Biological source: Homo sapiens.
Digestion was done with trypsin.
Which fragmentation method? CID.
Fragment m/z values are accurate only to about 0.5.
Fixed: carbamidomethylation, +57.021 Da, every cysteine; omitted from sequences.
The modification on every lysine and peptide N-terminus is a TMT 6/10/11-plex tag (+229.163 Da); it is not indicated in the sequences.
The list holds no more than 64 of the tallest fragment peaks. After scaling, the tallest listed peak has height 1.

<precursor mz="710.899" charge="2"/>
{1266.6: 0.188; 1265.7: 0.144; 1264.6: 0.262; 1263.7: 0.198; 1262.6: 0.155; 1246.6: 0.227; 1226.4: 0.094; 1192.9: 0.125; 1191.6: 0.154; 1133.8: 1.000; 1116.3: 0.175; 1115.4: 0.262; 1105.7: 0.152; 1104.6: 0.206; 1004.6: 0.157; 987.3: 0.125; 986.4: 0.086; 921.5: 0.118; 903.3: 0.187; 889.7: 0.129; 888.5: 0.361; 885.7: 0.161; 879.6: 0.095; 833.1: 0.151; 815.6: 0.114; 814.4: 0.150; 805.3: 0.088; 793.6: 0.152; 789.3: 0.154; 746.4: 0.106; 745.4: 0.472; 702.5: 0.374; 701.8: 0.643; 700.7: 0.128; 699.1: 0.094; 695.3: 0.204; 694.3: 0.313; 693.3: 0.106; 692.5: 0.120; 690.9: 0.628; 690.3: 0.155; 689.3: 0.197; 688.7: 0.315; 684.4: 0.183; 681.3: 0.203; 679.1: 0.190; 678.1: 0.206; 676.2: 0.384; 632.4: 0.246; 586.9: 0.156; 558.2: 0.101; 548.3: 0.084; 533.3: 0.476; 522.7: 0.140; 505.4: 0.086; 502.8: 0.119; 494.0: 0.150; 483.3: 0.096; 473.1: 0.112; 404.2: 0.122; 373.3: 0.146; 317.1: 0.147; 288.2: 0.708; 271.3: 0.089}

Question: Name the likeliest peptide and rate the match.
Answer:
  SSEVLSATELR (99%)

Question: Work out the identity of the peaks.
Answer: 288.2 is y2, 317.1 is b1, 404.2 is b2, 505.4 is a3, 533.3 is b3, 632.4 is b4, 676.2 is y6, 701.8 is prec-H2O^2+, 745.4 is b5, 746.4 is b5 13C, 789.3 is y7, 814.4 is b6-H2O, 888.5 is y8, 903.3 is b7, 1004.6 is b8, 1104.6 is y10, 1105.7 is y10 13C, 1133.8 is b9, 1246.6 is b10

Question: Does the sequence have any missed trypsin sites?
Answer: No missed cleavages.

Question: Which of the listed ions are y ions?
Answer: y2, y6, y7, y8 and y10.